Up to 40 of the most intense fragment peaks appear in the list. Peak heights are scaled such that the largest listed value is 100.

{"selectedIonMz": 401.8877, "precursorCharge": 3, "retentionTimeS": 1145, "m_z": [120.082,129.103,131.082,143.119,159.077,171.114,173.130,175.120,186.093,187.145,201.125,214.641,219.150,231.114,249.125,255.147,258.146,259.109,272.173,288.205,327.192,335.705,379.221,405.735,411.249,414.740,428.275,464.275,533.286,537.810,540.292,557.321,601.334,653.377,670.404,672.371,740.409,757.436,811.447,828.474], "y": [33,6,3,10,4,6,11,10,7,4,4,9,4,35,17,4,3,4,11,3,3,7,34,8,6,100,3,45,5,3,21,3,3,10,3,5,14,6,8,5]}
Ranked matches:
- EFVASLERPR [secure, 99%]
Modifications: none
Mass error: +0.4 ppm
Share of listed intensity explained: 85%
Bond coverage: 9 of 9
Organism: Kuenenia stuttgartiensis
Annotated peaks:
* 120.082 = F immonium
* 131.082 = internal AS-CO
* 143.119 = internal VA-CO
* 159.077 = internal AS
* 171.114 = internal VA
* 173.130 = internal SL-CO
* 175.120 = y(1)
* 201.125 = internal SL
* 214.641 = y(3)²⁺
* 249.125 = a(2)
* 255.147 = y(2)-NH3
* 258.146 = internal VAS
* 259.109 = b(2)-H2O
* 272.173 = y(2)
* 327.192 = y(5)-NH3²⁺
* 335.705 = y(5)²⁺
* 379.221 = y(6)²⁺
* 405.735 = y(7)-H2O²⁺
* 411.249 = y(3)-NH3
* 414.740 = y(7)²⁺
* 428.275 = y(3)
* 464.275 = y(8)²⁺
* 537.810 = y(9)²⁺
* 540.292 = y(4)-NH3
* 557.321 = y(4)
* 653.377 = y(5)-NH3
* 670.404 = y(5)
* 740.409 = y(6)-NH3
* 757.436 = y(6)
* 811.447 = y(7)-NH3
* 828.474 = y(7)

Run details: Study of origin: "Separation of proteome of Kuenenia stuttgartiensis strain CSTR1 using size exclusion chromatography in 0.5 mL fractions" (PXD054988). The sample derives from Candidatus Kuenenia stuttgartensis. Sample details: run type: fraction series; strain: CSTR1; material: cell extract; extract: size exclusion fraction F17 (0.5 mL); fraction: F17. Protease: trypsin. Note that the data were acquired on Orbitrap Fusion with HCD fragmentation.